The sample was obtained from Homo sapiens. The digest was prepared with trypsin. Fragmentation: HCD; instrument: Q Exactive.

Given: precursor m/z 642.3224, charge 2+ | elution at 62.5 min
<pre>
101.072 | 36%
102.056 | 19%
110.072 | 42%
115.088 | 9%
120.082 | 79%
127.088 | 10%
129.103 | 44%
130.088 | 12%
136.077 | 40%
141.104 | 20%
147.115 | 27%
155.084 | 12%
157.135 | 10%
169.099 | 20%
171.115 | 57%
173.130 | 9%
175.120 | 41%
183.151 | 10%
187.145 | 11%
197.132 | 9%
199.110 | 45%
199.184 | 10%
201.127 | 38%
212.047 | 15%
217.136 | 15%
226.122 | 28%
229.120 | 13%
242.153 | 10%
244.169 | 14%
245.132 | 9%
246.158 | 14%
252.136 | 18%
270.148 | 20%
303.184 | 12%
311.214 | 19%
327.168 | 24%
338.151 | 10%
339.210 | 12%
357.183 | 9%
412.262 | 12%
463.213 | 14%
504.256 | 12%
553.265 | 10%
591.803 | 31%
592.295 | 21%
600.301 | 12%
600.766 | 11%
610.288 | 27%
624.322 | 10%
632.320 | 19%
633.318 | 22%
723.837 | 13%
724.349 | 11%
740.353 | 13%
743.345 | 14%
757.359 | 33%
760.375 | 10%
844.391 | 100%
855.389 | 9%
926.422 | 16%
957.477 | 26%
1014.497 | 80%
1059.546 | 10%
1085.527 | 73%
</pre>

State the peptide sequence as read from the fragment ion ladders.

The precursor appears at m/z 642.3224 with charge 2+; its neutral mass is 1282.630 Da.

y series (read from the C-terminus; start 19.018, water plus a proton):
y1 175.120: +156.102 = R
y3 463.213: +288.093 = a mass that would fit C(+57.02) + Q
y4 610.288: +147.075 = F
y5 757.359: +147.071 = F
y6 844.391: +87.032 = S
y7 957.477: +113.086 = L/I
y8 1014.497: +57.020 = G
y9 1085.527: +71.030 = A
End of the y ladder to MH+: 198.11 = a mass that would fit P + T

b series, N-terminal end first, starting from the mass of a proton (1.007):
b2 199.110: +198.103 = a mass that would fit P + T
b3 270.148: +71.038 = A
b4 327.168: +57.020 = G

Together the steps give {198.103}AGLSFF{288.093}R, with each open stretch written as its mass. L = Leu or Ile.

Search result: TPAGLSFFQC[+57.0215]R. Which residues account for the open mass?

- TP: calculated 198.100, observed 198.103
- QC[+57.0215]: calculated 288.089, observed 288.093
Peptide mass: 1282.613 Da (calculated).

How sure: near certain
Assigned peaks:
| m/z | ion |
|---|---|
| 101.07 | immonium Q |
| 120.08 | immonium F |
| 141.10 | PA-CO internal |
| 169.10 | PA internal |
| 171.12 | a2 |
| 173.13 | LS-CO internal |
| 175.12 | y1 |
| 199.11 | b2 |
| 201.13 | LS internal |
| 226.12 | PAG internal |
| 242.15 | a3 |
| 252.14 | b3-H2O |
| 270.15 | b3 |
| 327.17 | b4 |
| 339.21 | PAGL internal |
| 463.21 | y3 |
| 591.80 | y10²⁺ |
| 610.29 | y4 |
| 633.32 | prec-H2O²⁺ |
| 757.36 | y5 |
| 844.39 | y6 |
| 957.48 | y7 |
| 1014.50 | y8 |
| 1085.53 | y9 |